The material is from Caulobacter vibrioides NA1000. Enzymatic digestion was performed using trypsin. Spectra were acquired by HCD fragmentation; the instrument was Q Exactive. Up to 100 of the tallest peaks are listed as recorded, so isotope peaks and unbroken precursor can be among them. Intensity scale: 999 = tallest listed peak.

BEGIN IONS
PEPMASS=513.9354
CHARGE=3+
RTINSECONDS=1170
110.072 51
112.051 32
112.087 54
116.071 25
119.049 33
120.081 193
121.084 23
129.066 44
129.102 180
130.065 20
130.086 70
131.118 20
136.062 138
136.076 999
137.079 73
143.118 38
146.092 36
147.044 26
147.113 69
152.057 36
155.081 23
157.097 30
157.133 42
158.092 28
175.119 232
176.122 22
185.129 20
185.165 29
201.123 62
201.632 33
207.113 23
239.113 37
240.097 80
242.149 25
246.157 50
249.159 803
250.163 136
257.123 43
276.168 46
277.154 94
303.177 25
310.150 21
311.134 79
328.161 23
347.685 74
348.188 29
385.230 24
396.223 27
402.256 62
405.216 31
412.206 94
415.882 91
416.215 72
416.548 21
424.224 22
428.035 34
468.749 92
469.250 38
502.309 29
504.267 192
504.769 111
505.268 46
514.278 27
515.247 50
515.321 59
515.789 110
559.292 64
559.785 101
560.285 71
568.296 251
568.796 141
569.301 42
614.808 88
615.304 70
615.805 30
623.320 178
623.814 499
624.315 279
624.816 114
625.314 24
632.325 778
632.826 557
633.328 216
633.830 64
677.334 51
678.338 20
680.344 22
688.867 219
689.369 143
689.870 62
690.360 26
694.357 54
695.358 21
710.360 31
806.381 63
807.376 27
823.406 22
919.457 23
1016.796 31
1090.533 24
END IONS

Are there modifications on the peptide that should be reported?
No, nothing to report.

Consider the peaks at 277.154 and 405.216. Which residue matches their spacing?
The interval measures 128.062 and matches glutamine (Q), residue mass 128.059.

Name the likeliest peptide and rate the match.
YIQQAIEYEARR (prob. 0.99)

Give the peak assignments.
112.087 -> Imm-R-NH3; 136.076 -> Imm-Y; 137.079 -> Imm-Y iso1; 157.133 -> int. AI-CO; 158.092 -> y_1-NH3; 175.119 -> y_1; 176.122 -> y_1 iso1; 185.129 -> int. AI; 201.632 -> y_3++; 242.149 -> int. IQ; 249.159 -> a_2; 250.163 -> a_2 iso1; 257.123 -> int. QQ; 277.154 -> b_2; 328.161 -> int. QQA; 347.685 -> y_5++; 348.188 -> y_5++ iso1; 385.230 -> y_3-NH3; 402.256 -> y_3; 405.216 -> b_3; 412.206 -> y_6++; 468.749 -> y_7++; 469.250 -> y_7++ iso1; 504.267 -> y_8++; 504.769 -> y_8++ iso1; 505.268 -> y_8++ iso2; 559.292 -> y_9-H2O++; 559.785 -> y_9-NH3++; 560.285 -> y_9-NH3++ iso1; 568.296 -> y_9++; 568.796 -> y_9++ iso1; 569.301 -> y_9++ iso2; 623.320 -> y_10-H2O++; 623.814 -> y_10-NH3++; 624.315 -> y_10-NH3++ iso1; 624.816 -> y_10-NH3++ iso2; 625.314 -> y_10-NH3++ iso3; 632.325 -> y_10++; 632.826 -> y_10++ iso1; 633.328 -> y_10++ iso2; 633.830 -> y_10++ iso3; 677.334 -> y_5-NH3; 678.338 -> y_5-NH3 iso1; 688.867 -> y_11++; 689.369 -> y_11++ iso1; 689.870 -> y_11++ iso2; 694.357 -> y_5; 695.358 -> y_5 iso1; 806.381 -> y_6-NH3; 823.406 -> y_6; 919.457 -> y_7-NH3

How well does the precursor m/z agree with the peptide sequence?
With a calculated m/z of 513.9353, the error comes to +0.1 ppm.

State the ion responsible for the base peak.
The peak at m/z 136.076 is assigned to Imm-Y, which represents the immonium ion of tyrosine.

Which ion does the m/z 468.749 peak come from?
Identity of m/z 468.749: y_7++ - the last 7 residues (IEYEARR), charge 2+.

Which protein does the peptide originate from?
Aspartyl/glutamyl-tRNA(Asn/Gln) amidotransferase subunit B (gatB, Q9A5L1), residues 244 to 255.